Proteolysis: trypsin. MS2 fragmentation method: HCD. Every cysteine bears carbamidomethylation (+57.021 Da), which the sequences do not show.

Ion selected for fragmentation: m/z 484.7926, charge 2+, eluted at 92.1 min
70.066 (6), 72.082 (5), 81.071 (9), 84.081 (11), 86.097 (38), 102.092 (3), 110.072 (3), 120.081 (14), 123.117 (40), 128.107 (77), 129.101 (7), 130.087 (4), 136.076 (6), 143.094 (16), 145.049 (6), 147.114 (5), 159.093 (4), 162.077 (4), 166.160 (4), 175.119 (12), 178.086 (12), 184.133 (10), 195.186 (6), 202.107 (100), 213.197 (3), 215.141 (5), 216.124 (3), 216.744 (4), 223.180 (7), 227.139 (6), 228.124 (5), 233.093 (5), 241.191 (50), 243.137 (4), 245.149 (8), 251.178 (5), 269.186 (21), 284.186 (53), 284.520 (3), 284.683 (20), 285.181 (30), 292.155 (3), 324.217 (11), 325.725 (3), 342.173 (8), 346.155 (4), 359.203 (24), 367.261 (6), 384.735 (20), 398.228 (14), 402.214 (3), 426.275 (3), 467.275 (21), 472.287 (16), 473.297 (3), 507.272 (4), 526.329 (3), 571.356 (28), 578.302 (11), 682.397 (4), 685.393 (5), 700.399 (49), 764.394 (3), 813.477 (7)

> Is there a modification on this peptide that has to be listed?
Yep: acetylation on the N-terminus.

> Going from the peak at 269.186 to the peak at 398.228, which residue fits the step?
The distance between the peaks is 129.042, which fits the residue mass of glutamate (E), 129.043.

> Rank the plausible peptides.
[Acetyl]-LLEVIPSR (0.85)

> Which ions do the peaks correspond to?
a1 at 128.107, a2 at 241.191, y6 at 700.399, L/I immonium at 86.097, y5 at 571.356, y3 at 359.203, b2 at 269.186, y4 at 472.287, b3 at 398.228, y1 at 175.119, y3-NH3 at 342.173, y7 at 813.477, P immonium at 70.066, b2-H2O at 251.178, V immonium at 72.082